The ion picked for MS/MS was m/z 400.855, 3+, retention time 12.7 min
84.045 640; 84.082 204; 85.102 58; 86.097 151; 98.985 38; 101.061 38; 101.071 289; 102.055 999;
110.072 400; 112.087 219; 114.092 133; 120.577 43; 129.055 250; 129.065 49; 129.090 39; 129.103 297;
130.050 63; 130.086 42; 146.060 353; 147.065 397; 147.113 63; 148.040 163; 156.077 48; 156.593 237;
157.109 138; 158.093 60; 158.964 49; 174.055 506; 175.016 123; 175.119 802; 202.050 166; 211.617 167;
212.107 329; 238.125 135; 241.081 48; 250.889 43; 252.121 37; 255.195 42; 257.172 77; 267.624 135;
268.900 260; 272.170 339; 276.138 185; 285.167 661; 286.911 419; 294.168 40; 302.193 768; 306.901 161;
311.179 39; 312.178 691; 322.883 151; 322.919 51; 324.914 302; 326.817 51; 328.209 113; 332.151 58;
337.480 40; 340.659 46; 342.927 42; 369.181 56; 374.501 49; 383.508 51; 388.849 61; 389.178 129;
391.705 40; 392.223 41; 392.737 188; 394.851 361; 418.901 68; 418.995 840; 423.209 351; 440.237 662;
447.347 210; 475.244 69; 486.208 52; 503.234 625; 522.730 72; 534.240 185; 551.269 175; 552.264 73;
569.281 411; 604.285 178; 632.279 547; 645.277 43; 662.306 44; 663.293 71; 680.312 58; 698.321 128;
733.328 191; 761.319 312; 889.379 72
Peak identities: 84.045: imm. E-H2O, 101.071: imm. Q, 102.055: imm. E, 110.072: imm. H, 112.087: imm. R-NH3, 156.593: y2++, 157.109: y1-H2O, 158.093: y1-NH3, 175.119: y1, 212.107: y3-NH3++, 252.121: b3++, 257.172: a2, 276.138: y4-H2O++, 285.167: b2, 294.168: y2-H2O, 312.178: y2, 340.659: y5-H2O++, 394.851: precursor-H2O+++, 423.209: y3-NH3, 440.237: y3, 475.244: a3, 486.208: b3-NH3, 503.234: b3, 522.730: y7++, 551.269: y4-H2O, 569.281: y4, 604.285: a4, 632.279: b4, 680.312: y5-H2O, 698.321: y5, 733.328: a5, 761.319: b5, 889.379: b6
Assignment: RQW[+31.9898]EEQHR
Assignment confidence: 90%
Next best: nothing close
Theoretical neutral mass: 1199.5432 Da
Backbone bonds with an ion: 7 of 7
Protein: E3 ubiquitin-protein ligase RNF31 (RNF31, Q96EP0)
Species: Homo sapiens

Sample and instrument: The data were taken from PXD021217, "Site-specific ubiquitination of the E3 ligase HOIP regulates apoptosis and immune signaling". Derived from Homo sapiens. Sample details: strain: HEK293T; material: cells; extract: GST-linear TUBE pulldown, in-gel tryptic digest. Digestion was done with trypsin. Fragmentation: HCD; instrument: Q Exactive.